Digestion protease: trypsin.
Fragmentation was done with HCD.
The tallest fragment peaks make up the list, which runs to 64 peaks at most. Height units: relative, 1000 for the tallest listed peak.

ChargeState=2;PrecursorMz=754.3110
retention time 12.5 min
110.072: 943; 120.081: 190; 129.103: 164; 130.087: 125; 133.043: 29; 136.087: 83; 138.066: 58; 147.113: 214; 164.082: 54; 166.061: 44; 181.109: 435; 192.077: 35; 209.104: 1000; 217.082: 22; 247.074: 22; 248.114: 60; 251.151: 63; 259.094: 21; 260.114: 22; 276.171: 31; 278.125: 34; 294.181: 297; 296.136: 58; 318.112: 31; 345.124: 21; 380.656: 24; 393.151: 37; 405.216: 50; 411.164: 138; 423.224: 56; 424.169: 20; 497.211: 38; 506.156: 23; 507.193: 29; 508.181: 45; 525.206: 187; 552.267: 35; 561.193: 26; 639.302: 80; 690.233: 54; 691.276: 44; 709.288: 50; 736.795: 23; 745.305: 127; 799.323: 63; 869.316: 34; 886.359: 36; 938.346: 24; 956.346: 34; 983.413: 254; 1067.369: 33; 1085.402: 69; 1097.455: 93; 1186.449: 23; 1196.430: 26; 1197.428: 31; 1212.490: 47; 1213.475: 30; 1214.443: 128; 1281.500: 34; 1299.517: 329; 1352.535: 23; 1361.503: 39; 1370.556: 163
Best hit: HASDNPSC(+57.02)SEEFK
How sure: confident
Calculated monoisotopic mass: 1506.6045 Da
Precursor mass error: +1.9 ppm
Intensity explained: 90%
Backbone bonds with an ion: 12 of 12
Order not shown by the fragments: none
Matched peaks: imm. H at 110.072, imm. F at 120.081, y1-18 at 129.103, y1-17 at 130.087, imm. C(cam) at 133.043, y1 at 147.113, a2 at 181.109, b2 at 209.104, internal SE at 217.082, internal EE at 259.094, y2-18 at 276.171, b3-18 at 278.125, y2 at 294.181, b3 at 296.136, internal PSC(+57.02) at 345.124, b4-18 at 393.151, y3-18 at 405.216, b4 at 411.164, y3 at 423.224, a5 at 497.211, internal C(+57.02)SEE at 506.156, b5-18 at 507.193, b5-17 at 508.181, b5 at 525.206, y4 at 552.267, y5 at 639.302, b7-18 at 691.276, b7 at 709.288, precursor-18^2 at 745.305, y6 at 799.323, b8 at 869.316, y7 at 886.359, b9-18 at 938.346, b9 at 956.346, y8 at 983.413, b10-18 at 1067.369, b10 at 1085.402, y9 at 1097.455, a11 at 1186.449, b11-18 at 1196.430, b11-17 at 1197.428, y10 at 1212.490, b11 at 1214.443, y11-18 at 1281.500, y11 at 1299.517, y12-18 at 1352.535, b12 at 1361.503, y12 at 1370.556